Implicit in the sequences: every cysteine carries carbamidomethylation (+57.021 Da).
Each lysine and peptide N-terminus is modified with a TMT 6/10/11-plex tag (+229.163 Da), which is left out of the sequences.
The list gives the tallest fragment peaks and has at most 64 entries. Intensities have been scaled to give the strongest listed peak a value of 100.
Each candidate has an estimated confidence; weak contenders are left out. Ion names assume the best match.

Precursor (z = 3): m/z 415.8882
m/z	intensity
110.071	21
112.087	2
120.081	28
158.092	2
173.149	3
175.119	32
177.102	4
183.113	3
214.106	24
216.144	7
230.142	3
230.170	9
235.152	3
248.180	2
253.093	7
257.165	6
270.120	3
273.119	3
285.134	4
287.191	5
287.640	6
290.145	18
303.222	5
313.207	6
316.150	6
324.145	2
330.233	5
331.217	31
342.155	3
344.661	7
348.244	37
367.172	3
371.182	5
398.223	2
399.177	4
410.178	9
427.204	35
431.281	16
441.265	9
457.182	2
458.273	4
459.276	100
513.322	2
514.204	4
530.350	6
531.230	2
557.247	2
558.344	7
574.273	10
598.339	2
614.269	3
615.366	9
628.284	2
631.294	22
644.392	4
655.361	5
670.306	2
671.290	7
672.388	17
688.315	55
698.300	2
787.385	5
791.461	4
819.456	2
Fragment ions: imm(H) at 110.07, imm(R-NH3) at 112.09, imm(F) at 120.08, y1-NH3 at 158.09, y1 at 175.12, y3++ at 214.11, tag ion at 230.17, int. HD at 253.09, y2-NH3 at 273.12, int. FH at 285.13, y4++ at 287.64, y2 at 290.15, a1 at 303.22, y5++ at 316.15, b1 at 331.22, int. GFH at 342.16, y6++ at 344.66, int. GGFH at 399.18, y3-NH3 at 410.18, y3 at 427.20, a2 at 431.28, b2-H2O at 441.27, int. GFHD at 457.18, b2 at 459.28, a3 at 530.35, y4-NH3 at 557.25, b3 at 558.34, y4 at 574.27, b4-NH3 at 598.34, y5-NH3 at 614.27, b4 at 615.37, y5 at 631.29, a5 at 644.39, b5-NH3 at 655.36, y6-H2O at 670.31, y6-NH3 at 671.29, b5 at 672.39, y6 at 688.32, y7 at 787.39, a6 at 791.46, b6 at 819.46
Assignment: TQVGGFHDR - almost certain
PTMs: only the fixed ones
Chemical formula: C51[13C]4H85N16[15N]O16
Theoretical neutral mass: 1244.6465 Da
Error: -3.0 ppm
Explained intensity: 82%
Cleavages seen: 8 of 8
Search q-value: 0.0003
Source protein: K Homology domain-containing protein (CTHT_0025510, G0S5Z9)
Protein positions: 224-232
Organism: Chaetomium thermophilum
Precursor neutral mass: 1244.643 Da
Residues whose order the peaks leave open: none

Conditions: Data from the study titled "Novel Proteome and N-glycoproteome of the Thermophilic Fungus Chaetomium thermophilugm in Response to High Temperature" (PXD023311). The sample derives from Thermochaetoides thermophila. Conditions of this sample: strain: CGMCC 3.17990; material: mycelium; medium: CCM medium; time: 3 days growth; temperature: 30, 50 and 55 °C mixed in one TMT set; fraction: 18. Protein digestion was performed with trypsin. Acquisition details: instrument Q Exactive Plus, fragmentation HCD.